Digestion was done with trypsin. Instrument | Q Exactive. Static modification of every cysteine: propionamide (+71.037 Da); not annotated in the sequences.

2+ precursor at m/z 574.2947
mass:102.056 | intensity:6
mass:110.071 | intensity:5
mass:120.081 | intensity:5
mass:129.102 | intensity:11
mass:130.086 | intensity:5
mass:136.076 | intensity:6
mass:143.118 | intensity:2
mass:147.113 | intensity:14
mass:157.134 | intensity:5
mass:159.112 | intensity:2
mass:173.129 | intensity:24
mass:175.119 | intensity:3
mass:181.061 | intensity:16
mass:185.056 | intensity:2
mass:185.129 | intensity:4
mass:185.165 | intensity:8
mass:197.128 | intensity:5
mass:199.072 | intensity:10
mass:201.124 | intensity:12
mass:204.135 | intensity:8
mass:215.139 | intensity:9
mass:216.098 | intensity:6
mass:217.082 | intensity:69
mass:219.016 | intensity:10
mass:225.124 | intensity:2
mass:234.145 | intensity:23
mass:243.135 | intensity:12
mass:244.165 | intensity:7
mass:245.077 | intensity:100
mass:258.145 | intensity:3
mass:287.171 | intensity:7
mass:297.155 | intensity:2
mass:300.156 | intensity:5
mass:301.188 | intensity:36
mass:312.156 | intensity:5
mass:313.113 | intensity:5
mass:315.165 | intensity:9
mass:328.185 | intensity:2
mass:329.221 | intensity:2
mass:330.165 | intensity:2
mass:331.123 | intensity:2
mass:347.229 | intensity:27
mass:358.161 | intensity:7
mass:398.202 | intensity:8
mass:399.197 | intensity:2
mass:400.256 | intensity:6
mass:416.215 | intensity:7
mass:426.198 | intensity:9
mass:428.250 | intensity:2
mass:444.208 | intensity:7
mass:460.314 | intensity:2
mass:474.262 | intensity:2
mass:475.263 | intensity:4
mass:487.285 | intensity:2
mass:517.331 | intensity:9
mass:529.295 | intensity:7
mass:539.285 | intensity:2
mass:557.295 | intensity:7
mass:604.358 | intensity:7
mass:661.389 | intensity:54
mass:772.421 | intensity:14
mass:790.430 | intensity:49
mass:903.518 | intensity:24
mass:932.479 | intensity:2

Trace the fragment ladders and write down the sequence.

The neutral mass calculated from the precursor m/z 574.2947 and charge 2+ is 1146.575 Da.

y ladder, starting at 19.018 for water plus a proton, read from the C-terminus:
y1 147.113: +128.095 = K
y2 234.145: +87.032 = S
y3 347.229: +113.084 = L/I
y4 460.314: +113.085 = L/I
y5 517.331: +57.017 = G
y7 661.389: +144.058 = tentatively G + S, order unknown
y8 790.430: +129.041 = E
y9 903.518: +113.088 = L/I
Delta (MH+ - last y): 244.06 = tentatively D + E, order unknown

The b series goes from the N-terminus, and its starting value is a proton (1.007):
b2 245.077: +244.070 = tentatively D + E, or M(+15.99) + P, order unknown
b3 358.161: +113.084 = L/I

Combined: <244.070>LE<144.058>GLLSK. These steps give only the mass of each gap. L stands for leucine or isoleucine, which have the same mass.

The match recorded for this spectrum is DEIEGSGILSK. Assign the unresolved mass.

DE accounts for the 244.070 gap (calc. 244.070).
GS accounts for the 144.058 gap (calc. 144.053).
The peptide's calculated mass is 1146.577 Da.

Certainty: 0.99
Fragment ions: 245.077 is b(2); 217.082 is a(2); 661.389 is y(7); 790.430 is y(8); 347.229 is y(3); 173.129 is internal LS-CO; 903.518 is y(9); 234.145 is y(2); 772.421 is y(8)-H2O; 147.113 is y(1); 243.135 is internal EI; 201.124 is internal LS; 129.102 is y(1)-H2O; 215.139 is internal EI-CO; 517.331 is y(5); 315.165 is internal GSGI; 358.161 is b(3); 102.056 is immonium E; 300.156 is internal IEG; 130.086 is y(1)-NH3; 258.145 is internal SGI; 331.123 is internal EGSG; 460.314 is y(4); 329.221 is y(3)-H2O; 225.124 is internal EI-H2O; 330.165 is a(3)